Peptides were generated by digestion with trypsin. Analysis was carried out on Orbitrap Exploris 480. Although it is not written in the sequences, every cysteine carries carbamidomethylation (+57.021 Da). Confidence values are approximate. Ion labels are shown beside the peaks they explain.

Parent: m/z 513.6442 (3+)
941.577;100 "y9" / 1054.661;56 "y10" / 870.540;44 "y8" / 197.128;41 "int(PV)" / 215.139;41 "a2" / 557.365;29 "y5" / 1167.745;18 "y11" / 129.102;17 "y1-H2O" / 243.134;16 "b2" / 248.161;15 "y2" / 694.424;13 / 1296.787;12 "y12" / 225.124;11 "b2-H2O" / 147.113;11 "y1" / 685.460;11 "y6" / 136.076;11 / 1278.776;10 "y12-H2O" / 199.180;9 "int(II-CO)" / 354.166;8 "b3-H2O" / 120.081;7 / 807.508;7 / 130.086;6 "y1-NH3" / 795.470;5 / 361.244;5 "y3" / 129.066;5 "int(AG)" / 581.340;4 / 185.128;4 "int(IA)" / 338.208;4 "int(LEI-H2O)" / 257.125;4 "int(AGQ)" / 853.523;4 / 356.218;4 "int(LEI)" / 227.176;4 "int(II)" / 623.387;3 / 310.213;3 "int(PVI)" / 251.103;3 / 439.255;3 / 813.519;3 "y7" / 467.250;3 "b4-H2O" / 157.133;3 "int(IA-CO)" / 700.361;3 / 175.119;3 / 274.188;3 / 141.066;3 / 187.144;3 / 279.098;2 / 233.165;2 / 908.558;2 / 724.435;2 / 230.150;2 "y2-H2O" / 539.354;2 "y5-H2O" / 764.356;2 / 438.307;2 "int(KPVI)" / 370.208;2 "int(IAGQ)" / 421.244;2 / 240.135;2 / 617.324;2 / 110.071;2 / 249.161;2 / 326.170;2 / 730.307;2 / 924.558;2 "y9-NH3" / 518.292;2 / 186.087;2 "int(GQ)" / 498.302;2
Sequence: ELEIIAGQKPVITK
Certainty: very strong, 99%
Modified residues: none | Molecular formula: C70H123N17O21 | Theoretical neutral mass: 1537.9079 Da | Mass error: +1.8 ppm | Matched intensity: 83% | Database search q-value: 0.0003 | Residues the ladder does not order: E1-L2, P10-V11